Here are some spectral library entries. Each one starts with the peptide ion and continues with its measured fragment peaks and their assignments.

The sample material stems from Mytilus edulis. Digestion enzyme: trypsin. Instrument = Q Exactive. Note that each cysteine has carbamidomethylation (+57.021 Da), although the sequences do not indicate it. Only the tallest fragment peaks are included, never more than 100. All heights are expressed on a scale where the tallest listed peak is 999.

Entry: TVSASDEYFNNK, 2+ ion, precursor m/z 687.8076
[101.0706, 155]
[102.0549, 34] <immonium E>
[110.0709, 283]
[120.0805, 82] <immonium F>
[128.1064, 31]
[129.1016, 387] <y1-H2O>
[130.0859, 137] <y1-NH3>
[131.0807, 90]
[133.0423, 69]
[136.0748, 157] <immonium Y>
[147.1121, 225] <y1>
[155.0807, 29]
[159.0755, 115]
[159.0894, 24]
[167.0811, 23]
[173.1276, 999] <a2>
[175.1184, 119]
[183.1118, 38] <b2-H2O>
[185.0913, 37]
[186.0870, 24]
[200.1385, 93]
[201.1223, 389] <b2>
[212.1019, 78]
[213.0861, 29]
[215.1008, 24]
[215.1375, 25]
[217.0799, 123]
[226.1548, 25]
[228.1327, 127]
[229.1172, 27]
[230.1123, 32]
[240.1333, 40]
[244.1286, 22] <y2-NH3>
[245.0757, 22]
[260.1955, 77]
[261.1545, 31] <y2>
[266.1480, 26]
[270.1436, 34] <b3-H2O>
[287.1345, 64]
[288.1551, 24] <b3>
[296.1957, 35]
[302.1657, 22]
[311.1696, 28]
[315.1630, 67]
[327.2449, 25]
[341.2161, 63]
[343.2336, 38]
[357.2119, 78]
[358.1690, 24] <y3-NH3>
[361.1336, 38] <int(SASD)>
[374.2379, 108]
[375.1966, 83] <y3>
[410.2357, 62]
[411.2257, 23]
[428.2512, 142]
[430.2759, 26]
[439.1328, 26]
[462.2461, 23]
[487.3200, 30]
[488.2815, 23]
[500.2547, 28]
[513.3362, 35]
[515.7511, 74]
[522.2641, 71] <y4>
[537.2803, 24]
[541.3235, 29]
[545.3320, 26]
[548.7844, 70]
[558.3297, 84]
[574.3551, 29]
[587.8026, 98]
[592.2571, 27]
[625.2433, 22]
[661.3000, 26]
[671.4158, 162]
[674.3731, 38]
[676.2520, 30]
[678.8372, 73]
[679.3103, 61]
[685.3270, 61] <y5>
[703.3805, 27]
[773.4011, 79]
[789.4050, 140]
[808.4776, 152]
[814.3698, 24] <y6>
[830.4625, 22]
[884.4108, 24]
[885.4342, 23]
[888.4744, 136]
[889.4907, 29]
[901.4493, 22]
[929.4188, 63]
[933.4215, 121]
[1016.4135, 24]
[1044.4587, 29]
[1046.4988, 76]
[1073.5544, 135]
[1087.4608, 85] <y9>
[1174.5513, 191]
[1175.5259, 95]
Confidence: strong

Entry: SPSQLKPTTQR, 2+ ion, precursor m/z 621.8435
[86.0969, 18] <immonium L/I>
[101.0711, 51] <immonium Q>
[105.0659, 33]
[110.0715, 77]
[112.0871, 18] <immonium R-NH3>
[129.1022, 206]
[130.0864, 12]
[131.0812, 44]
[147.0762, 12]
[147.1131, 39]
[157.0971, 281] <a2>
[157.1091, 16] <y1-H2O>
[159.0766, 15]
[175.1189, 123] <y1>
[185.0921, 189] <b2>
[196.1442, 11]
[198.0876, 15] <int(SQ-H2O)>
[199.0709, 12]
[216.0974, 110] <int(SQ)>
[219.1154, 11]
[224.1029, 31]
[230.1134, 12] <int(TQ)>
[234.1433, 11]
[242.1496, 18] <int(QL)>
[242.1865, 41] <int(LK)>
[247.1112, 10]
[248.1603, 14]
[254.1133, 92] <b3-H2O>
[271.1404, 15]
[272.1238, 52] <b3>
[286.1504, 13] <y2-NH3>
[289.1513, 66]
[295.1389, 63] <int(PSQ-H2O)>
[301.1848, 11]
[303.1755, 15] <y2>
[313.1509, 76] <int(PSQ)>
[329.1818, 17] <int(SQL)>
[355.1616, 11]
[361.1935, 10] <b7-NH3^2>
[364.1642, 13]
[372.1892, 14] <a4>
[375.2241, 10]
[382.1727, 90] <b4-H2O>
[383.1590, 10] <b4-NH3>
[400.1829, 174] <b4>
[400.2314, 13]
[404.2268, 17] <y3>
[426.2342, 33] <int(PSQL)>
[438.2708, 69]
[467.2609, 10]
[468.2460, 13]
[477.2767, 32] <y8-H2O^2>
[477.7763, 41] <y8-NH3^2>
[485.2697, 69] <a5>
[486.2829, 39] <y8^2>
[495.2566, 43] <b5-H2O>
[496.2513, 13]
[505.2713, 18] <y4>
[513.2673, 99] <b5>
[520.7930, 36] <y9-H2O^2>
[529.8019, 84] <y9^2>
[554.3309, 14] <int(PSQLK)>
[556.2148, 10]
[557.3265, 65]
[558.3074, 55]
[569.3168, 12] <y10-H2O^2>
[578.3265, 102] <y10^2>
[584.3165, 36] <y5-H2O>
[585.3030, 51] <y5-NH3>
[602.3250, 999] <y5>
[606.8383, 17]
[612.8363, 48] <precursor-H2O^2>
[613.3419, 56] <precursor-H2O^2 M+1>
[613.8312, 32]
[641.3596, 11] <b6>
[686.3965, 16]
[713.3983, 12] <y6-NH3>
[730.4202, 442] <y6>
[803.3644, 11]
[804.4354, 12]
[843.3554, 13]
[843.5048, 305] <y7>
[954.5391, 32] <y8-NH3>
[971.5649, 143] <y8>
[1040.5837, 11] <y9-H2O>
[1041.5702, 51] <y9-NH3>
[1058.5967, 223] <y9>
[1202.3574, 10]
Confidence: very strong

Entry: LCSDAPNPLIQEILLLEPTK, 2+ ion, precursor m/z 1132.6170
[175.1181, 44]
[183.1121, 61]
[183.1486, 129]
[184.1071, 38]
[201.1216, 35]
[211.1431, 203]
[212.1022, 351]
[228.1327, 120]
[240.0968, 34]
[246.1259, 110] <a2>
[248.1590, 116] <y2>
[257.0934, 108]
[270.1436, 33]
[274.0983, 89]
[274.1214, 211] <b2>
[309.1553, 54] <int(PNP)>
[324.2264, 104] <int(PLI)>
[325.1877, 39] <int(NPL)>
[327.2011, 34] <y3-H2O>
[345.0844, 62] <int(CSD-H2O)>
[345.1731, 41]
[345.2127, 730] <y3>
[347.1705, 62]
[359.1918, 36]
[363.0953, 384] <int(CSD)>
[371.1172, 48]
[371.1910, 126] <int(IQE)>
[387.1869, 133]
[405.2114, 102]
[422.2408, 203] <int(PNPL)>
[434.1332, 440] <int(CSDA)>
[452.2857, 99] <int(PLIQ)>
[456.2444, 245] <y4-H2O>
[467.2463, 42]
[469.3032, 48] <int(EILL)>
[474.2543, 214] <y4>
[476.1806, 177] <b4>
[484.2742, 159] <int(LIQE)>
[485.2496, 40]
[502.1967, 134]
[507.3254, 36]
[519.2228, 266] <a5>
[528.1782, 39]
[535.3195, 124] <int(PNPLI)>
[547.2162, 149] <b5>
[552.3439, 36]
[581.3340, 191]
[587.3389, 254] <y5>
[597.3641, 200]
[613.3094, 36]
[663.3818, 90] <int(PNPLIQ)>
[666.4171, 37]
[694.4099, 227] <int(PLIQEI)>
[700.4266, 252] <y6>
[701.4172, 59]
[710.4459, 132]
[713.2845, 59]
[726.3921, 43]
[741.2897, 38] <b7-NH3>
[753.9578, 151] <y13^2>
[754.4598, 191] <y13^2 M+1>
[792.4205, 164]
[807.4979, 247]
[808.4860, 35]
[813.5086, 296] <y7>
[825.3801, 33]
[826.3691, 35]
[839.4866, 109]
[860.4966, 46]
[905.5001, 225]
[920.5828, 254]
[921.5710, 170]
[926.5898, 126] <y8>
[934.4323, 45]
[1018.5956, 248]
[1033.6641, 128]
[1055.6310, 237] <y9>
[1081.5206, 42] <b10>
[1166.6667, 128] <y10-NH3>
[1183.6970, 438] <y10>
[1244.7588, 139]
[1296.7788, 369] <y11>
[1310.6123, 37]
[1352.5778, 52]
[1373.7966, 47]
[1374.7909, 51]
[1376.5046, 38]
[1409.8674, 130] <y12>
[1506.9163, 702] <y13>
[1507.9167, 802] <y13 M+1>
[1620.9534, 89] <y14>
[1621.9473, 137] <y14 M+1>
[1632.8883, 44]
[1718.0151, 772] <y15>
[1719.0068, 999] <y15 M+1>
[1789.0542, 51] <y16>
[1790.0453, 98] <y16 M+1>
[1906.0715, 38]
[1992.0812, 99]
[2033.0653, 42]
Confidence: very strong

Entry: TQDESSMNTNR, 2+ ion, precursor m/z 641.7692
[89.8516, 24]
[101.0706, 33] <immonium Q>
[104.0533, 27] <immonium M>
[110.0711, 38]
[112.0868, 21] <immonium R-NH3>
[113.9663, 23]
[119.0813, 496]
[129.1021, 392]
[130.0860, 28]
[147.1123, 47]
[157.6750, 25]
[167.0807, 35]
[171.0755, 32]
[175.1180, 223] <y1>
[181.0585, 34]
[181.0965, 27]
[183.1124, 49]
[185.0916, 48]
[195.0759, 203]
[199.0705, 28]
[199.1077, 54]
[200.1393, 30]
[211.1051, 29]
[212.1021, 131] <b2-H2O>
[213.0862, 91] <b2-NH3>
[216.0972, 60]
[225.9677, 25]
[226.1186, 99]
[228.1333, 174]
[230.1127, 311] <b2>
[244.1298, 32]
[279.1335, 25]
[310.1024, 47]
[323.1682, 28]
[328.1144, 34] <b3-NH3>
[341.1798, 180]
[345.1378, 138] <b3>
[345.2125, 102]
[353.6264, 28]
[360.1967, 33]
[376.1856, 47]
[390.2079, 40] <y3>
[421.7260, 54]
[487.2279, 52] <y4-NH3>
[504.2510, 111] <y4>
[513.3108, 192]
[518.7626, 56]
[527.7648, 327]
[584.7845, 46]
[590.7750, 35]
[624.3464, 51]
[635.2902, 158] <y5>
[636.2665, 27]
[705.2995, 36] <y6-NH3>
[714.3498, 999]
[722.3220, 220] <y6>
[795.3814, 53]
[809.3553, 447] <y7>
[842.4401, 234]
[896.4257, 36]
[938.3992, 319] <y8>
[957.4700, 42]
[958.4797, 50]
[993.4750, 157]
[1035.4127, 45] <y9-H2O>
[1053.4218, 916] <y9>
[1055.5415, 169]
[1164.4574, 57] <y10-NH3>
Confidence: very strong

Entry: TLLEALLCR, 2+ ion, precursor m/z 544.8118
[78.9555, 21]
[84.0447, 69] <immonium E-H2O>
[84.0807, 103]
[86.0966, 710] <immonium L/I>
[93.3052, 19]
[97.0644, 27]
[100.4958, 22]
[101.0708, 109]
[102.0551, 39] <immonium E>
[110.0710, 95]
[115.0858, 25]
[120.0805, 184]
[120.3223, 21]
[129.1017, 131]
[136.0750, 83]
[143.1178, 30]
[145.8952, 21]
[169.0970, 25]
[171.1486, 25]
[171.1675, 22]
[175.1182, 142] <y1>
[185.1663, 22]
[187.1435, 999] <a2>
[197.1276, 23] <b2-H2O>
[199.1799, 99]
[201.1217, 42]
[215.1380, 502] <b2>
[243.1326, 106] <int(LE)>
[266.1892, 24]
[272.1703, 31]
[314.1689, 47] <int(LEA)>
[335.1483, 51] <y2>
[431.2058, 34] <y3-NH3>
[448.2314, 143] <y3>
[551.3289, 82]
[561.3159, 149] <y4>
[607.7901, 24]
[632.3528, 466] <y5>
[741.1701, 22]
[743.3968, 28]
[744.3839, 30]
[761.3931, 477] <y6>
[874.4788, 632] <y7>
Confidence: very strong